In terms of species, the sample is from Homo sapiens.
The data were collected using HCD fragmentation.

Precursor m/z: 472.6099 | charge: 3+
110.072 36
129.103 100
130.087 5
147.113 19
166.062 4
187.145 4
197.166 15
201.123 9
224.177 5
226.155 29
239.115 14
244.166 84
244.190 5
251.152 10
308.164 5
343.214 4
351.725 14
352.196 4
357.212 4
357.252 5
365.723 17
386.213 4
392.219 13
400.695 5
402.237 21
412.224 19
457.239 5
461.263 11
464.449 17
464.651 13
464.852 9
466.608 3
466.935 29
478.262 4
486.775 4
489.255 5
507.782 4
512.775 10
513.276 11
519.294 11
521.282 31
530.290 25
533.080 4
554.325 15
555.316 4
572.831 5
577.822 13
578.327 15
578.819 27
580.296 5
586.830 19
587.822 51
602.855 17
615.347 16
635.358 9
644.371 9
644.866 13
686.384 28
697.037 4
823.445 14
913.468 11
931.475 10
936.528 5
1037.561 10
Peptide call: KIHTIHANGSLPK
How sure: 0.99
PTMs: none | Chemical formula: C63H106N20O17 | Calculated mass: 1414.8045 Da | Precursor mass error: +2.4 ppm | Explained intensity: 72% | Bonds covered: 10 of 12 | Measured neutral mass: 1414.808 Da
Fragment assignments:
m/z 147.113: y1+
m/z 244.166: y2+
m/z 357.252: y3+
m/z 615.347: y6+
m/z 686.384: y7+
m/z 823.445: y8+
m/z 412.224: y8++
m/z 936.528: y9+
m/z 519.294: y10++
m/z 587.822: y11++
m/z 392.219: y11+++
m/z 365.723: b6++
m/z 486.775: b9++
m/z 530.290: b10++
m/z 586.830: b11++
m/z 635.358: b12++
m/z 129.103: y1-H2O+
m/z 130.087: y1-NH3+
m/z 226.155: y2-H2O+
m/z 578.819: y11-H2O++
m/z 224.177: b2-H2O+
m/z 357.212: b6-NH3++
m/z 478.262: b9-NH3++
m/z 521.282: b10-H2O++
m/z 577.822: b11-H2O++
m/z 466.608: precursor-H2O+++
m/z 466.935: precursor-NH3+++
m/z 201.123: internal-SL
m/z 239.115: internal-HT
m/z 251.152: internal-IH
m/z 352.196: internal-IHT
m/z 489.255: internal-HTIH
m/z 110.072: Imm-H
m/z 578.327: b11-H2O++ isotope